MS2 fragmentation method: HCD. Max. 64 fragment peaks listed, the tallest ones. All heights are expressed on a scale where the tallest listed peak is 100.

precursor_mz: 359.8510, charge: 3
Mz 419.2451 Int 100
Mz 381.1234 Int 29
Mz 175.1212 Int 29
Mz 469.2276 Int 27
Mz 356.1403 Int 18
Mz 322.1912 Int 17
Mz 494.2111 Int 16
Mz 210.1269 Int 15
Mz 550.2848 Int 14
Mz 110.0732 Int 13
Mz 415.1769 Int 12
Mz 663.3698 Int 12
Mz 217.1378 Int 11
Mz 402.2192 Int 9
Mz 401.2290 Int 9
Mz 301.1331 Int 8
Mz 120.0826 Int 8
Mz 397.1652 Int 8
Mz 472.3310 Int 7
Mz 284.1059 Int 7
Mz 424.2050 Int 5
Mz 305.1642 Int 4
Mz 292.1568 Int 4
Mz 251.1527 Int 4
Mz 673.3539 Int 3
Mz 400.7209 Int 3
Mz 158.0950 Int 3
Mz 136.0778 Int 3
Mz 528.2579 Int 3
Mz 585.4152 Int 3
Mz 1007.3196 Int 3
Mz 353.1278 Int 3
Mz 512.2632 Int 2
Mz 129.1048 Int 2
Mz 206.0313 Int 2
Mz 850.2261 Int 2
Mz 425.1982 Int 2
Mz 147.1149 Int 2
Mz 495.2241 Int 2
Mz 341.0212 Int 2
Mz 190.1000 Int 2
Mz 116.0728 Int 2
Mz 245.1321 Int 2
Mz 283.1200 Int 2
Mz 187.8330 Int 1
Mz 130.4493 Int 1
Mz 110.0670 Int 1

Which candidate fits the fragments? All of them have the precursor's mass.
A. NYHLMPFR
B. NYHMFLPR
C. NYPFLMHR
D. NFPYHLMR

The answer is A. Ion types: b and y; matched: 9 for A, 4 for B, 2 for C and 3 for D.

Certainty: very high
Fragment matches:
mz,ion
175.1212,y1
322.1912,y2
419.2451,y3
210.1269,y3²⁺
550.2848,y4
663.3698,y5
400.7209,y6²⁺
415.1769,b3
528.2579,b4
158.0950,y1-NH3
305.1642,y2-NH3
402.2192,y3-NH3
397.1652,b3-H2O
217.1378,int(PF-CO)
245.1321,int(PF)
251.1527,int(HL)
301.1331,int(YH)
110.0732,imm H
120.0826,imm F
136.0778,imm Y